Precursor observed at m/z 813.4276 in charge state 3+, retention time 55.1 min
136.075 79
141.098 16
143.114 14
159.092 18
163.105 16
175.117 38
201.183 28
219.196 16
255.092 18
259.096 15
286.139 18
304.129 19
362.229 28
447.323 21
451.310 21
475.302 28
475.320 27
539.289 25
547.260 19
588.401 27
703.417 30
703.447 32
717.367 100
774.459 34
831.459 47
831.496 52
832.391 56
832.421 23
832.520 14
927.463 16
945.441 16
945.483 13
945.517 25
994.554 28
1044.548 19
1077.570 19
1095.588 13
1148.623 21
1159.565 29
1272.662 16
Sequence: [iTRAQ8plex]-GLIDAGYTAIDVLN[Deamidated]GIAWDR
Match confidence: secure
PTMs: an iTRAQ 8-plex tag on the N-terminus and deamidation on N14
Formula: C103[13C]7H172N27[15N]O34
Calculated mass: 2437.2796 Da
Bonds covered: 16 of 19
Protein match: non-specific serine/threonine protein kinase (Ahy_B05g073906, A0A444YXD0)
Residues: 279-298
Taxon: Arachis hypogaea
Precursor neutral mass: 2437.261 Da
Order not shown by the fragments: G15-I16, A17-D19
Fragment annotation: y(6) (717.37) | immonium Y (136.08) | y(7) (832.39) | b(6) (831.50) | y(1) (175.12) | b(5) (774.46) | b(4) (703.42) | y(10) (1159.57) | b(7) (994.55) | b(1) (362.23) | b(3) (588.40) | b(2) (475.32) | b(9)-H2O (1148.62) | a(2) (447.32) | b(8)-H2O (1077.57) | y(4) (547.26) | y(9) (1044.55) | immonium W (159.09) | LN[Deamidated]G internal (286.14) | y(11) (1272.66) | y(8)-H2O (927.46) | b(8) (1095.59) | y(8) (945.48)

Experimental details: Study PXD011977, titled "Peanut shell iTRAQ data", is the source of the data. The specimen is from Arachis hypogaea. Sample conditions: run type: fraction series; material: shell; extract: high-pH reversed-phase peptide fraction; itraq channels: mixed treatment conditions. The protease here was trypsin. Recorded on TripleTOF 5600.